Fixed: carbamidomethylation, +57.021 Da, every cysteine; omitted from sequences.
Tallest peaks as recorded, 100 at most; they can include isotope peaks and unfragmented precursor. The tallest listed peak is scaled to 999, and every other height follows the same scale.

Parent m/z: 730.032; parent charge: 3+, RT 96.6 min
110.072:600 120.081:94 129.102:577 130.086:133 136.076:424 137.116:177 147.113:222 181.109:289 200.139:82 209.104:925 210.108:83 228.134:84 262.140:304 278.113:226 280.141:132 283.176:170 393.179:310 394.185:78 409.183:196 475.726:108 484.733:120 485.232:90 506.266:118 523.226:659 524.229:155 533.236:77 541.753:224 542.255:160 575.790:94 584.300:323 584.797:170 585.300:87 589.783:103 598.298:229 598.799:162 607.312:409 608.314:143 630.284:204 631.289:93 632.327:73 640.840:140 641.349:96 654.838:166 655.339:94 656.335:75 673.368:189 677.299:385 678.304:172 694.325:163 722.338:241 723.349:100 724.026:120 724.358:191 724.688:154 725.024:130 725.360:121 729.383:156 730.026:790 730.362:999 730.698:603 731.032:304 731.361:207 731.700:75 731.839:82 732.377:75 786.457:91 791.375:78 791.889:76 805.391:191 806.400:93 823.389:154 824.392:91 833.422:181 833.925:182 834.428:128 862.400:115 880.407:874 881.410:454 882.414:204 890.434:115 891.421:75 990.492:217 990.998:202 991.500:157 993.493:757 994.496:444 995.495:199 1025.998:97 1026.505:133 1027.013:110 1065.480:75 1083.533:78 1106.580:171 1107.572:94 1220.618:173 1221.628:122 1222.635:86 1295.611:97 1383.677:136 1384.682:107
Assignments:
147.11,y1+
262.14,y2+
393.18,y3+
506.27,y4+
607.31,y5+
722.34,y6+
823.39,y7+
880.41,y8+
993.49,y9+
1106.58,y10+
1220.62,y11+
1383.68,y12+
833.42,y15++
990.49,y18++
1026.00,y19++
209.10,b2+
280.14,b3+
409.18,b4+
523.23,b5+
677.30,b7+
805.39,b8+
484.73,b9++
541.75,b10++
598.30,b11++
654.84,b12++
129.10,y1-H2O+
130.09,y1-NH3+
862.40,y8-H2O+
475.73,b9-H2O++
1065.48,b10-NH3+
533.24,b10-NH3++
589.78,b11-NH3++
181.11,a2+
724.03,p-H2O+++
724.36,p-NH3+++
730.03,p+++
200.14,int NI-CO
228.13,int NI
278.11,int YN
283.18,int PGK
673.37,int PGKYNI
110.07,imm H
136.08,imm Y
210.11,b2+ isotope
394.19,y3+ isotope
485.23,b9++ isotope
524.23,b5+ isotope
542.26,b10++ isotope
598.80,b11++ isotope
608.31,y5+ isotope
655.34,b12++ isotope
678.30,b7+ isotope
724.69,p-NH3+++ isotope
725.02,p-NH3+++ 2nd isotope
725.36,p-NH3+++ 3rd isotope
730.36,p+++ isotope
730.70,p+++ 2nd isotope
731.03,p+++ 3rd isotope
806.40,b8+ isotope
824.39,y7+ isotope
833.93,y15++ isotope
834.43,y15++ 2nd isotope
881.41,y8+ isotope
882.41,y8+ 2nd isotope
991.00,y18++ isotope
991.50,y18++ 2nd isotope
994.50,y9+ isotope
995.50,y9+ 2nd isotope
1026.51,y19++ isotope
1027.01,y19++ 2nd isotope
1221.63,y11+ isotope
1222.64,y11+ 2nd isotope
1384.68,y12+ isotope
Leading candidate: HAAENPGKYNILGTN(deam)TIMDK
Estimated confidence: very high, 99%
Calculated monoisotopic mass: 2187.0630 Da
Bonds covered: 18 of 19
Source protein: Heterogeneous nuclear ribonucleoprotein U (HNRNPU, Q00839)
Protein positions: 517-536
Precursor neutral mass: 2187.074 Da

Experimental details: The material is from Homo sapiens. Conditions of this sample: material: FFPE prostate tissue; extract: whole cell protein extract; method: super-SILAC spike-in, SAX fractionation, Q Exactive. The proteins were cleaved with trypsin. Precursors were fragmented using HCD.